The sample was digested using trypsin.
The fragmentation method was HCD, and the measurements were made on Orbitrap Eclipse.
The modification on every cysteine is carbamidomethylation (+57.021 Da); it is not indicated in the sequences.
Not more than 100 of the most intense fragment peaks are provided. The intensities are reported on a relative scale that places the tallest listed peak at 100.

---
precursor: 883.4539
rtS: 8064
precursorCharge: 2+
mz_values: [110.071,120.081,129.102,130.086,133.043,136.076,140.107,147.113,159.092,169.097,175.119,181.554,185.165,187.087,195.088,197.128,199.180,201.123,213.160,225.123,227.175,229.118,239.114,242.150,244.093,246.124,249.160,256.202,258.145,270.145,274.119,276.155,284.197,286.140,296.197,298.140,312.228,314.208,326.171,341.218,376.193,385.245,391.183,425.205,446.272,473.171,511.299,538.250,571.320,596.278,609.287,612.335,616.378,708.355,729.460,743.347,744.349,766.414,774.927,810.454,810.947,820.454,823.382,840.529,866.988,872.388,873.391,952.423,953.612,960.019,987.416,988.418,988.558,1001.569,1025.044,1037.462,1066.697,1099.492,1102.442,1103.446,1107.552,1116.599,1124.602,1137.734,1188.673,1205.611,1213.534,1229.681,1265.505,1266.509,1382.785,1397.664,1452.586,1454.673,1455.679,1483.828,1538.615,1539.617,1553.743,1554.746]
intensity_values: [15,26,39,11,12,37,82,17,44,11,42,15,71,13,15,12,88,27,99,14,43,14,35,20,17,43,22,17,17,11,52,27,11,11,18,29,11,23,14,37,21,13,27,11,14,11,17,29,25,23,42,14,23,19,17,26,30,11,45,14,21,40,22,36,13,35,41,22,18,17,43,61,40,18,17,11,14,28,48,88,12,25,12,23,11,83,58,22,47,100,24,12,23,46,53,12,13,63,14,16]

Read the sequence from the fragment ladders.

Neutral mass 1764.893 Da (precursor m/z 883.4539, 2+).

y series, reading in from the C-terminus, initial value water plus a proton (19.018):
y1 147.113: +128.095 = K
y2 276.155: +129.042 = E
y3 391.183: +115.028 = D
y4 538.250: +147.067 = F
y5 609.287: +71.037 = A
y6 708.355: +99.068 = V
y7 823.382: +115.027 = D
y8 952.423: +129.041 = E
y9 1099.492: +147.069 = F
y10 1213.534: +114.042 = N
y(n) 1397.664: +184.130 = a gap that fits A + L/I (order open)
y(n) 1454.673: +57.009 = G
y(n) 1553.743: +99.070 = V
Between the last y ion and the whole peptide (MH+): 212.16 = a gap that fits L/I + V (order open)

We read the b series from the N-terminus, starting from a proton (1.007):
b2 213.160: +212.153 = a gap that fits L/I + V (order open)
b3 312.228: +99.068 = V

Sequence with mass gaps: [212.153]VG[184.130]NFEDVAFDEK.

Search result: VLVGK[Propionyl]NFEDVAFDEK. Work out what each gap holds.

- VL: calculated 212.152, observed 212.153
- K[Propionyl]: calculated 184.121, observed 184.130
Whole peptide: calculated 1764.893 Da, measured 1764.893.

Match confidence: 0.90
Annotation: 120.081 (imm. F) | 129.102 (y1-H2O+) | 130.086 (y1-NH3+) | 147.113 (y1+) | 185.165 (a2+) | 213.160 (b2+) | 258.145 (y2-H2O+) | 276.155 (y2+) | 286.140 (int. DVA) | 312.228 (b3+) | 341.218 (int. VGK[Propionyl]) | 391.183 (y3+) | 538.250 (y4+) | 609.287 (y5+) | 708.355 (y6+) | 823.382 (y7+) | 952.423 (y8+) | 1099.492 (y9+) | 1213.534 (y10+) | 1397.664 (y11+) | 1454.673 (y12+) | 1455.679 (y12+ isotope) | 1553.743 (y13+) | 1554.746 (y13+ isotope)